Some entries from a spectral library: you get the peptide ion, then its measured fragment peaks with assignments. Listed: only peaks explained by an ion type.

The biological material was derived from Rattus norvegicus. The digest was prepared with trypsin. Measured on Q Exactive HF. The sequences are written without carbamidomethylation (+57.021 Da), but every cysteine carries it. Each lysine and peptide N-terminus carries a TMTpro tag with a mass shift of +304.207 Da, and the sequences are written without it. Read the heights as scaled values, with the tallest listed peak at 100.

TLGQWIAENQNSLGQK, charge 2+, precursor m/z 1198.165
1. 305.214 (14) [cleaved tag]
2. 378.267 (3) [a1]
3. 406.262 (27) [b1]
4. 451.320 (40) [y1]
5. 491.351 (4) [a2]
6. 501.336 (4) [b2-H2O]
7. 519.346 (21) [b2]
8. 562.351 (3) [y2-NH3]
9. 576.367 (17) [b3]
10. 579.378 (13) [y2]
11. 636.400 (62) [y3]
12. 676.431 (12) [a4]
13. 704.426 (58) [b4]
14. 749.484 (21) [y4]
15. 836.516 (27) [y5]
16. 862.510 (23) [a5]
17. 890.505 (65) [b5]
18. 933.533 (3) [y6-NH3]
19. 950.559 (23) [y6]
20. 975.595 (10) [a6]
21. 1003.589 (62) [b6]
22. 1061.593 (6) [y7-NH3]
23. 1074.627 (33) [b7]
24. 1078.618 (12) [y7]
25. 1192.660 (23) [y8]
26. 1203.670 (27) [b8]
27. 1304.683 (6) [y9-NH3]
28. 1317.713 (14) [b9]
29. 1321.704 (18) [y9]
30. 1375.716 (10) [y10-NH3]
31. 1392.740 (39) [y10]
32. 1445.772 (11) [b10]
33. 1488.803 (4) [y11-NH3]
34. 1505.825 (14) [y11]
35. 1542.792 (3) [b11-NH3]
36. 1559.813 (9) [b11]
37. 1628.826 (4) [b12-H2O]
38. 1646.845 (8) [b12]
39. 1674.879 (3) [y12-NH3]
40. 1691.903 (9) [y12]
41. 1741.919 (3) [b13-H2O]
42. 1759.927 (5) [b13]
43. 1816.950 (4) [b14]
44. 1876.984 (5) [y14]
45. 1945.011 (4) [b15]
46. 2395.323 (100) [parent]
Reliability: 0.99

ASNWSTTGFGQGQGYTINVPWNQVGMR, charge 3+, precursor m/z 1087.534
1. 120.081 (4) [imm(F)]
2. 136.076 (2) [imm(Y)]
3. 159.092 (3) [imm(W)]
4. 175.119 (4) [y1]
5. 186.087 (4) [GQ internal]
6. 243.109 (3) [NQ internal]
7. 256.145 (1) [PW-CO internal]
8. 284.140 (2) [PW internal]
9. 304.129 (2) [GYT-H2O internal]
10. 322.140 (2) [GYT internal]
11. 329.182 (2) [TIN internal]
12. 363.181 (7) [y3]
13. 376.252 (5) [b1]
14. 398.182 (2) [PWN internal]
15. 462.249 (3) [y4]
16. 463.283 (2) [b2]
17. 526.241 (3) [PWNQ internal]
18. 577.327 (10) [b3]
19. 590.309 (4) [y5]
20. 704.351 (6) [y6]
21. 735.412 (5) [a4]
22. 763.406 (16) [b4]
23. 832.429 (2) [b5-H2O]
24. 833.408 (2) [b5-NH3]
25. 850.438 (13) [b5]
26. 890.429 (4) [y7]
27. 933.475 (7) [b6-H2O]
28. 951.487 (9) [b6]
29. 970.456 (6) [y8-NH3]
30. 987.483 (100) [y8]
31. 1034.522 (7) [b7-H2O]
32. 1052.534 (10) [b7]
33. 1091.544 (8) [b8-H2O]
34. 1109.556 (12) [b8]
35. 1183.568 (2) [y10-NH3]
36. 1200.594 (25) [y10]
37. 1228.630 (6) [a9]
38. 1256.625 (15) [b9]
39. 1295.642 (2) [b10-H2O]
40. 1414.727 (15) [y12]
41. 1423.687 (2) [b11-H2O]
42. 1441.704 (8) [b11]
43. 1480.718 (2) [b12-H2O]
44. 1498.726 (5) [b12]
45. 1577.791 (3) [y13]
46. 1608.766 (2) [b13-H2O]
47. 1626.784 (2) [b13]
48. 1634.812 (9) [y14]
49. 1666.792 (2) [b14-NH3]
50. 1683.804 (7) [b14]
51. 1819.890 (3) [y16]
Reliability: 0.99

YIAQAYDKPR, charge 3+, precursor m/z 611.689
1. 136.076 (10) [imm(Y)]
2. 175.119 (12) [y1]
3. 255.145 (6) [y2-NH3]
4. 272.172 (12) [y2]
5. 305.214 (9) [cleaved tag]
6. 440.283 (5) [a1]
7. 468.277 (19) [b1]
8. 581.362 (16) [b2]
9. 652.399 (15) [b3]
10. 687.447 (3) [y3-NH3]
11. 704.474 (37) [y3]
12. 780.458 (9) [b4]
13. 819.499 (4) [y4]
14. 851.503 (5) [b5]
15. 982.565 (10) [y5]
16. 1053.601 (19) [y6]
17. 1129.585 (16) [b7]
18. 1164.635 (4) [y7-NH3]
19. 1181.660 (15) [y7]
20. 1235.671 (3) [y8-NH3]
21. 1252.698 (35) [y8]
22. 1365.782 (26) [y9]
23. 1561.890 (7) [b8]
24. 1833.050 (100) [parent]
Reliability: 0.99

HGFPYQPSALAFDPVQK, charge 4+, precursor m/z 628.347
1. 110.071 (100) [imm(H)]
2. 120.081 (47) [imm(F)]
3. 136.076 (11) [imm(Y)]
4. 169.134 (23) [PV-CO internal]
5. 197.128 (9) [PV internal]
6. 305.215 (28) [cleaved tag]
7. 451.320 (84) [y1]
8. 561.370 (15) [y2-H2O]
9. 562.352 (8) [y2-NH3]
10. 579.379 (65) [y2]
11. 678.448 (10) [y3]
12. 775.501 (11) [y4]
13. 906.480 (7) [b5]
14. 1034.539 (42) [b6]
15. 1200.612 (7) [b8-H2O]
16. 1261.666 (11) [a9]
17. 1271.650 (14) [b9-H2O]
18. 1289.661 (35) [b9]
19. 1374.752 (14) [a10]
20. 1402.749 (30) [b10]
21. 1473.782 (40) [b11]
22. 1620.849 (12) [b12]
23. 1735.876 (50) [b13]
Reliability: 0.99